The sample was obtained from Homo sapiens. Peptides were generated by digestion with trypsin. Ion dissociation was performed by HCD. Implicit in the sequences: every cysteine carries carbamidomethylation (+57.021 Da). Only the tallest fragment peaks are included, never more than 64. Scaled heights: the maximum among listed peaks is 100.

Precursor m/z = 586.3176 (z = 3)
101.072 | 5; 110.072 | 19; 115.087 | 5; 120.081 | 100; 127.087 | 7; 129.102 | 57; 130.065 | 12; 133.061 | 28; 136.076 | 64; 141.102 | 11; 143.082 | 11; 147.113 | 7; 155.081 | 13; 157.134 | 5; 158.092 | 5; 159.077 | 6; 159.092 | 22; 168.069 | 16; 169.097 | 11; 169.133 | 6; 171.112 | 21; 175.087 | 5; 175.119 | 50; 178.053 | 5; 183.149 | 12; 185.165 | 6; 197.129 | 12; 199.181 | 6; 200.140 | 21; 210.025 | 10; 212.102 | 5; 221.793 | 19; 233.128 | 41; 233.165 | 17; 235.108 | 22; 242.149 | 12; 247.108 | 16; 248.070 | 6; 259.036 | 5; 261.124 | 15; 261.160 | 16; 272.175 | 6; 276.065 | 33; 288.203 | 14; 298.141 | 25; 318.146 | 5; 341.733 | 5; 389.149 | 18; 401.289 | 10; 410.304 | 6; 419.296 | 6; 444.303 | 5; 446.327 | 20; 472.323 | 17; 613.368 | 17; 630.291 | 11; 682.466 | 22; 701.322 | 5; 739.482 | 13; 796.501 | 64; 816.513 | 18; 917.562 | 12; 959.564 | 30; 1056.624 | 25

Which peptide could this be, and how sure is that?
DCLVAAAPYGGPIALLR (very high, 99%)

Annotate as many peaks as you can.
Y immonium at 136.076; y8 at 796.501; y1 at 175.119; b2 at 276.065; y9 at 959.564; y10 at 1056.624; y6 at 682.466; b3 at 389.149; y4 at 472.323; y2 at 288.203; y7 at 739.482; internal-VAA at 242.149; b6 at 630.291; y3 at 401.289; a2 at 248.070; y1-NH3 at 158.092; b7 at 701.322; internal-PYG at 318.146; y6^2+ at 341.733; internal-GGP at 212.102